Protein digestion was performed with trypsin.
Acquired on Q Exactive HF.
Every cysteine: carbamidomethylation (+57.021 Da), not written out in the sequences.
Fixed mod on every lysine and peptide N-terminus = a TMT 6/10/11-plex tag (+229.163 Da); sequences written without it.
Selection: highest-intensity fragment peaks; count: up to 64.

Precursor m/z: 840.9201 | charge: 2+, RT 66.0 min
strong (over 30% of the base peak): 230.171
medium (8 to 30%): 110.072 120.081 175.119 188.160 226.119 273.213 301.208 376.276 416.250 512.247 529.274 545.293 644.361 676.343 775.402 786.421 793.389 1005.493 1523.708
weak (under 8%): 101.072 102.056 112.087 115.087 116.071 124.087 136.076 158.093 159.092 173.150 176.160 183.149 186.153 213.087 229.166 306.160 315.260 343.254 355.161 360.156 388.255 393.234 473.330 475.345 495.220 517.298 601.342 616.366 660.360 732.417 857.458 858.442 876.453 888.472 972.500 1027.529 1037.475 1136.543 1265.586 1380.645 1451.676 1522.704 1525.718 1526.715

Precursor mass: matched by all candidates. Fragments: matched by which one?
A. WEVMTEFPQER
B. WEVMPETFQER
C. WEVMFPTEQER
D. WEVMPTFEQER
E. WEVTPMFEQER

Option: A; peptide: WEVMTEFPQER. Matched fragment ions of the b and y series: 12 for A, 8 for B, 8 for C, 8 for D and 7 for E.

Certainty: almost certain, 99%
Identified fragments: 101.072 imm(Q), 102.056 imm(E), 112.087 imm(R-NH3), 120.081 imm(F), 158.093 y1-NH3, 159.092 imm(W), 175.119 y1, 230.171 tag ion, 355.161 int(PQE), 360.156 int(EVM), 388.255 a1, 416.250 b1, 512.247 y4-NH3, 517.298 a2, 529.274 y4, 545.293 b2, 616.366 a3, 644.361 b3, 676.343 y5, 775.402 b4, 858.442 b5-H2O, 876.453 b5, 1005.493 b6, 1037.475 y8, 1136.543 y9, 1265.586 y10